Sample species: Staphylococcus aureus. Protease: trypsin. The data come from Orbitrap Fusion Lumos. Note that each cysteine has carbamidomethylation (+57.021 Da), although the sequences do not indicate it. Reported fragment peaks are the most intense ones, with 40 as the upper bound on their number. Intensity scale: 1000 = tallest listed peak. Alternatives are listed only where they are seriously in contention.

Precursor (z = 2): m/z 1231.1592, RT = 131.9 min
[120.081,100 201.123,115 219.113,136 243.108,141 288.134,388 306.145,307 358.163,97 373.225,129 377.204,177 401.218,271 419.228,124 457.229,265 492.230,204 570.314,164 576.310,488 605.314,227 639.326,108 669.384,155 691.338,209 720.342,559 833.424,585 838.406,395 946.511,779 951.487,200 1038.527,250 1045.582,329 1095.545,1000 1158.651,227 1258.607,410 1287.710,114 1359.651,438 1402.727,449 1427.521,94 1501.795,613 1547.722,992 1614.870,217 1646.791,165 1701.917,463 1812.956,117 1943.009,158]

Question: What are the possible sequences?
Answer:
* AFSLVNQSIVDELVIIDLDTEK | confident

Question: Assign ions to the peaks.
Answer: 120.08 = imm(F), 201.12 = int(SL), 219.11 = b2, 243.11 = int(NQ), 288.13 = b3-H2O, 306.15 = b3, 358.16 = int(DEL), 377.20 = y3, 401.22 = b4-H2O, 419.23 = b4, 457.23 = int(IVDE), 492.23 = y4, 605.31 = y5, 720.34 = y6, 833.42 = y7, 946.51 = y8, 1045.58 = y9, 1158.65 = y10, 1287.71 = y11, 1402.73 = y12, 1501.80 = y13, 1614.87 = y14, 1701.92 = y15, 1812.96 = y16-NH3